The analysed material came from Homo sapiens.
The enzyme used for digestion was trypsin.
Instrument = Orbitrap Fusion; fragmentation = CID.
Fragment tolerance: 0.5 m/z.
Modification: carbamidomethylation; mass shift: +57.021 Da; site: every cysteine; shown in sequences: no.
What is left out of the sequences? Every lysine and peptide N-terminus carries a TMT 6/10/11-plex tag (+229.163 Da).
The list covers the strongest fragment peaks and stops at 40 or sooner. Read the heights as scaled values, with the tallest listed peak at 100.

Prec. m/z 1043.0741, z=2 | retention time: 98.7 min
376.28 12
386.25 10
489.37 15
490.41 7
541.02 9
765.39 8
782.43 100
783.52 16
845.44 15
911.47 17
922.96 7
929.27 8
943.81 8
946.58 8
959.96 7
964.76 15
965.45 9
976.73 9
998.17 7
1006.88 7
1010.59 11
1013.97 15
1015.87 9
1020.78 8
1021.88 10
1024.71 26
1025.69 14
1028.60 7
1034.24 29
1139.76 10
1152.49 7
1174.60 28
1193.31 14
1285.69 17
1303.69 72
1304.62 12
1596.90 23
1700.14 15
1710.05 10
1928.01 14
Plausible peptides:
1) RPSPDEPMTNLELK - 99%
Modifications: only the fixed ones
Calculated mass: 2084.1342 Da
Backbone bonds with an ion: 7 of 13
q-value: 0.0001
From protein: Cysteine and histidine-rich domain-containing protein 1 (CHORDC1, Q9UHD1)
Residues: 108-121
Observed mass: 2084.134 Da
Labelled peaks: y1+ 376.28; b1+ 386.25; y2+ 489.37; b5-NH3+ 765.39; b5+ 782.43; b5+ isotope 783.52; y5+ 845.44; b6+ 911.47; y6+ 946.58; precursor-H2O++ 1034.24; b8+ 1139.76; y8+ 1174.60; y9-H2O+ 1285.69; y9+ 1303.69; y9+ isotope 1304.62; b12+ 1596.90; b13+ 1710.05